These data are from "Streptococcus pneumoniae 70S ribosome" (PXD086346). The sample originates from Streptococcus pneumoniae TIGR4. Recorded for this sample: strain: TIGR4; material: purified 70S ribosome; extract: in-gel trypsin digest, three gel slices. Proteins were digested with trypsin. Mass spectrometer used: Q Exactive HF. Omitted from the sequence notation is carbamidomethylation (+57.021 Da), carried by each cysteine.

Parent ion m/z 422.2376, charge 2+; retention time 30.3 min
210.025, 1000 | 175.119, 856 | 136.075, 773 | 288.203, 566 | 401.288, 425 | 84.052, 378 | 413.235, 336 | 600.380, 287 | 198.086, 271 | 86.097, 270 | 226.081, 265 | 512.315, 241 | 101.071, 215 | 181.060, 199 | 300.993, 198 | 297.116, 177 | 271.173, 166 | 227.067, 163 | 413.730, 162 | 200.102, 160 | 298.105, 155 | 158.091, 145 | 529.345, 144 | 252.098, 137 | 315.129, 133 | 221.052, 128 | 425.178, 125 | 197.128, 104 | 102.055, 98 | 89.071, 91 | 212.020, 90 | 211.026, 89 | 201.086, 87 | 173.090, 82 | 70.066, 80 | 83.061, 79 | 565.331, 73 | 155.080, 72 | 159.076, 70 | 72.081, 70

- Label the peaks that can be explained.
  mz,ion
175.119,y1
288.203,y2
401.288,y3
413.235,precursor-18^2
600.380,y5
86.097,imm. L/I
226.081,b2-18
512.315,y4-17
101.071,a1
297.116,b3-18
271.173,y2-17
227.067,b2-17
413.730,precursor-17^2
200.102,AQ internal
298.105,b3-17
158.091,y1-17
529.345,y4
315.129,b3
425.178,b4-18

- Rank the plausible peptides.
  1) QDAQILR (0.99)

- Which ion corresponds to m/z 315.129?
  Ion b3 is the peak at m/z 315.129: the first 3 residues (QDA), charge 1+.